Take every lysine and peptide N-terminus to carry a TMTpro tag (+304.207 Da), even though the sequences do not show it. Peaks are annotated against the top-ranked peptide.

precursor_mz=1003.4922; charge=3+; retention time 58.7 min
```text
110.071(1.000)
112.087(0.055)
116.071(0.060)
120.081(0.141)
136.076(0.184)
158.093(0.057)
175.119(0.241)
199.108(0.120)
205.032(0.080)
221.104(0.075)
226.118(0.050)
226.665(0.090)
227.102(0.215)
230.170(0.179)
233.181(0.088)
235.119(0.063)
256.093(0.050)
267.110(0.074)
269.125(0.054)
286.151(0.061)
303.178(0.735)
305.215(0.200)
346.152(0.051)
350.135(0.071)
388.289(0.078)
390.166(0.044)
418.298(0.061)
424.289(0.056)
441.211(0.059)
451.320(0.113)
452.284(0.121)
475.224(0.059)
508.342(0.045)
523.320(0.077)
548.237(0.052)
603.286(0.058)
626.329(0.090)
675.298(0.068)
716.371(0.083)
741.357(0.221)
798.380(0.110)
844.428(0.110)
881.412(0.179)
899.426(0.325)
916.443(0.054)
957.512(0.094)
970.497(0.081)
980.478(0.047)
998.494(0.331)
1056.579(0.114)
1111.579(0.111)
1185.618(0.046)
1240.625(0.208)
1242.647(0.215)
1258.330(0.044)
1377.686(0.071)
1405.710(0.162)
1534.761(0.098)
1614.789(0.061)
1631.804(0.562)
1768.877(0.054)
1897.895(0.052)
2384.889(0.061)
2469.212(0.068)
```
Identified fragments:
110.07: imm H
303.18: y2
1631.80: y14
998.49: b7
899.43: b6
175.12: y1
741.36: b4
1242.65: y11
227.10: int. PE
1240.63: b9
305.22: whole tag
136.08: imm Y
881.41: b6-H2O
1405.71: y12
120.08: imm F
452.28: b1
199.11: int. PE-CO
1056.58: y9
1111.58: b8
844.43: y7
798.38: b5
1534.76: y13
957.51: y8
626.33: b3
716.37: y6
970.50: a7
523.32: b2
267.11: int. EH
350.14: int. EYG
1377.69: b10
675.30: int. PEYGEV
235.12: int. HP
286.15: y2-NH3
1614.79: y14-NH3
475.22: y4
603.29: y5
158.09: y1-NH3
424.29: a1
112.09: imm R-NH3
1768.88: y15
1897.90: y16
980.48: b7-H2O
1185.62: y10
390.17: int. PEY
Potential peptides:
  FACN[Deamidated]GTVIEHPEYGEVIQLQGDQR - 0.99
Mods: deamidation on N4
Theoretical neutral mass: 3007.4670 Da
Intensity explained: 83%
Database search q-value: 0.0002
Precursor neutral mass: 3007.455 Da

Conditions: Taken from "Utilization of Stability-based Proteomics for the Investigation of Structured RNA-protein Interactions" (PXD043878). Material from Homo sapiens was analysed. Protease used: trypsin. These are HCD spectra acquired on Orbitrap Exploris 480.